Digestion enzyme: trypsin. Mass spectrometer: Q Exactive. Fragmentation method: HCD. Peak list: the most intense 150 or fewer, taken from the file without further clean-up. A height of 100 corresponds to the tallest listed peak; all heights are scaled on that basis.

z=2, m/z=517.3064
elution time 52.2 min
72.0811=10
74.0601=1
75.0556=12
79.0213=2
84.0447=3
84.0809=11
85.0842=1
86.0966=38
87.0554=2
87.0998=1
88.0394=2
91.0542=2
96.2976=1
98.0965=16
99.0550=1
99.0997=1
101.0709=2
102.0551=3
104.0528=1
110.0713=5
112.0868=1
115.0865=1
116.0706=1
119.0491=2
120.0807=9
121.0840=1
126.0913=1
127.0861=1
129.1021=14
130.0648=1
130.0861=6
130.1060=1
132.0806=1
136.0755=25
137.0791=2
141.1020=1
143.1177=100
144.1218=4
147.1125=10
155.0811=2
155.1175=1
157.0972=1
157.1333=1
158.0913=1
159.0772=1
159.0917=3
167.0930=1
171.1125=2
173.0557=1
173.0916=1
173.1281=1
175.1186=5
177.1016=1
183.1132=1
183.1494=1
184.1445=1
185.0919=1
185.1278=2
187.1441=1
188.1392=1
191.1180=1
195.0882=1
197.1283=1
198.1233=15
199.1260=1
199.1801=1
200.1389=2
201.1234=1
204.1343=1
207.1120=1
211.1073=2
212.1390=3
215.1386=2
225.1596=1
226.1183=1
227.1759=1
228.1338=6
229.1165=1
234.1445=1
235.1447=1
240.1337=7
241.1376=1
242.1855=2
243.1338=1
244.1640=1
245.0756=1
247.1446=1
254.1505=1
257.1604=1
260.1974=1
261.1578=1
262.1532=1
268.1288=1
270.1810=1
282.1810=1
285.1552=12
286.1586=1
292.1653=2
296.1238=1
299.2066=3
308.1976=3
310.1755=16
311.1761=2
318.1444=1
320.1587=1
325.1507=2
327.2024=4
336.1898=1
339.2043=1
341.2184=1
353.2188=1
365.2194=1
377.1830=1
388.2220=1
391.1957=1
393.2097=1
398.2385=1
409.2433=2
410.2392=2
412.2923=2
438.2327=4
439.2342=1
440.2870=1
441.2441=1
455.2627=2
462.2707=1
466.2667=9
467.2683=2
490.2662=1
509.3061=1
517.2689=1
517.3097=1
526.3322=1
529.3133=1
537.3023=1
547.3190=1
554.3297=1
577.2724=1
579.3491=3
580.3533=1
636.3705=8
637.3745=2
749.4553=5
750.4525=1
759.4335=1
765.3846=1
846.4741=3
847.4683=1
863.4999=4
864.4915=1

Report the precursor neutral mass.
Result 1032.598 Da; calc: (m/z − 1.00728) × 2.

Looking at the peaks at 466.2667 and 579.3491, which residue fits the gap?
The interval measures 113.0824 and matches leucine or isoleucine (L/I), residue mass 113.0841.

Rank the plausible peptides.
[Carbamidomethyl]-INLGIGVYK
Match probability: 90%

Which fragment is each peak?
Imm-V	72.08
Imm-K-17	84.08
Imm-K-17 M+1	85.08
Imm-L/I	86.10
Imm-N	87.06
Imm-L/I M+1	87.10
y1-18	129.10
y1-17	130.09
y1-18 M+1	130.11
Imm-Y	136.08
Imm-Y M+1	137.08
a1	143.12
a1 M+1	144.12
y1	147.11
internal-GV	157.10
b1	171.11
internal-NL-28	200.14
internal-NL	228.13
a2	257.16
b2-17	268.13
internal-IGV	270.18
b2	285.16
b2 M+1	286.16
y2-18	292.17
y2	310.18
y2 M+1	311.18
internal-GVY	320.16
internal-GIGV	327.20
internal-LGIG	341.22
b3	398.24
y3	409.24
b4-17	438.23
b4-17 M+1	439.23
b4	455.26
y4	466.27
y4 M+1	467.27
y5	579.35
y5 M+1	580.35
y6	636.37
y6 M+1	637.37
y7	749.46
y7 M+1	750.45
y8-17	846.47
y8	863.50

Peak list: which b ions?
b1, b2, b3 and b4.

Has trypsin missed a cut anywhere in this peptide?
None.

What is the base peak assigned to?
The peak at m/z 143.1177 comes from a1, that is, the first residue (I), charge 1+, minus CO.

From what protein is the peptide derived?
Aspartate aminotransferase (aspC, P00509), residues 29 to 37.